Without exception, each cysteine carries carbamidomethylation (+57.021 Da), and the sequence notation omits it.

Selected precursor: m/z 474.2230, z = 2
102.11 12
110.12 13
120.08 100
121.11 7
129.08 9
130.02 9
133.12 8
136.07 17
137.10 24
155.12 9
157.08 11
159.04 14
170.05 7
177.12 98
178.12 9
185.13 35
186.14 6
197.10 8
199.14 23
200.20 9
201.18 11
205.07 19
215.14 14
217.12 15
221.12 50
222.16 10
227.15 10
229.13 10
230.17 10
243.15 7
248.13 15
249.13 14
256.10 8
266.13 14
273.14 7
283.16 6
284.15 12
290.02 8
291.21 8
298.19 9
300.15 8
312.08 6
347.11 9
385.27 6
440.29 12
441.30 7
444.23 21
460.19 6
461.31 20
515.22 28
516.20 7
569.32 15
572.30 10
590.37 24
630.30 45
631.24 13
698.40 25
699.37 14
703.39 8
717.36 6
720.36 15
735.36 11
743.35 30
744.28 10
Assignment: GFLDACEK(+8.01)
Reliability: firm
Calculated monoisotopic mass: 946.4310 Da; Precursor error: +0.5 ppm; Intensity explained: 42%; Bonds covered: 6 of 7; Protein: Elongation factor G, mitochondrial (GFM1, Q96RP9); Protein positions: 589-596; Precursor neutral mass: 946.431 Da; Order not fixed by the main ion series: G1-F2
Interpreted peaks: 155.12: y1 | 284.15: y2 | 444.23: y3 | 515.22: y4 | 630.30: y5 | 743.35: y6 | 205.07: b2 | 137.10: y1-H2O | 266.13: y2-H2O | 300.15: b3-H2O | 177.12: a2 | 120.08: imm(F) | 516.20: y4 13C | 631.24: y5 13C | 744.28: y6 13C

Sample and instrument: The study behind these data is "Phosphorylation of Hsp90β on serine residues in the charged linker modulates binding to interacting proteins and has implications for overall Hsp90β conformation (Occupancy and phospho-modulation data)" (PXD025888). The sample analysed here came from Homo sapiens. Spectrometer: Orbitrap Fusion. Fragment masses are of low resolution, good to about 0.5 m/z.